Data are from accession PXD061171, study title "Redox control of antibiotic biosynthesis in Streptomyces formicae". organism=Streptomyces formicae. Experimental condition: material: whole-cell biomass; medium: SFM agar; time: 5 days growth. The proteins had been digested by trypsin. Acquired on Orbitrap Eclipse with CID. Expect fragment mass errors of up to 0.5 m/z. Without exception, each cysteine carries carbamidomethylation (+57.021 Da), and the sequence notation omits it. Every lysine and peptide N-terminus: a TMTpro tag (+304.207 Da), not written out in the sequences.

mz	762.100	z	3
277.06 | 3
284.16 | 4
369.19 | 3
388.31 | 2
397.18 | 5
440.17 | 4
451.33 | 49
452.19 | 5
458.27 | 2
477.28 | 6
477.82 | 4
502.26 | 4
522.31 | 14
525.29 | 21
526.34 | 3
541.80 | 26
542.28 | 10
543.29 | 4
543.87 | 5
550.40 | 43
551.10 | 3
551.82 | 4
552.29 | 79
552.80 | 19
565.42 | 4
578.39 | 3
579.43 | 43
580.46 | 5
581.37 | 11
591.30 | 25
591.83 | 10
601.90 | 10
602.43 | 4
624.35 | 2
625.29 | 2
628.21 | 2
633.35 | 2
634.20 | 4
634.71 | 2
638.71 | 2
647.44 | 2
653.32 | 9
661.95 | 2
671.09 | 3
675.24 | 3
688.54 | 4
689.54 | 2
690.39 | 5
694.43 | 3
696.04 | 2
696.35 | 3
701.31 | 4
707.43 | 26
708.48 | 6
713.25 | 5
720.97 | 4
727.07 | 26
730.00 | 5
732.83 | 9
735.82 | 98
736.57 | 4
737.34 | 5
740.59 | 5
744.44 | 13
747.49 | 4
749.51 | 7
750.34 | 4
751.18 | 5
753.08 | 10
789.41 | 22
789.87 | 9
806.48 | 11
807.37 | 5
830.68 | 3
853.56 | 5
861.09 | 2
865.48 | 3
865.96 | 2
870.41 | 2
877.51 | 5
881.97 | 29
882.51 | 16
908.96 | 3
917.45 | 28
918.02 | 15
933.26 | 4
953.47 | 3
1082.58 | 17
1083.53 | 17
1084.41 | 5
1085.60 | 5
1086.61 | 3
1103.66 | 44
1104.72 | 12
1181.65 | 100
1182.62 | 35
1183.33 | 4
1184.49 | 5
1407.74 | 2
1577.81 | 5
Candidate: YLPAGFEVPEGIQGAK
Chance of being right: 0.99
Formula: C94[13C]14H168N20[15N]4O29
Theoretical neutral mass: 2283.2760 Da
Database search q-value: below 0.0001
Protein's organism: Streptomyces formicae
Precursor neutral mass: 2283.278 Da
Marked peaks:
ion	m/z
y1	451.33
y1 isotope	452.19
y2	522.31
b7^2+	541.80
y8^2+	552.29
y3	579.43
y3 isotope	580.46
b2	581.37
b8^2+	591.30
y9^2+	601.90
y4-NH3	690.39
y4	707.43
y4 isotope	708.48
b11^2+	732.83
b4	749.51
b4 isotope	750.34
b12^2+	789.41
b5	806.48
b5 isotope	807.37
b13^2+	853.56
y6	877.51
b14^2+	881.97
b15^2+	917.45
b6	953.47
b7	1082.58
y8	1103.66
y8 isotope	1104.72
b8	1181.65
b8 isotope	1182.62
b10	1407.74
b12	1577.81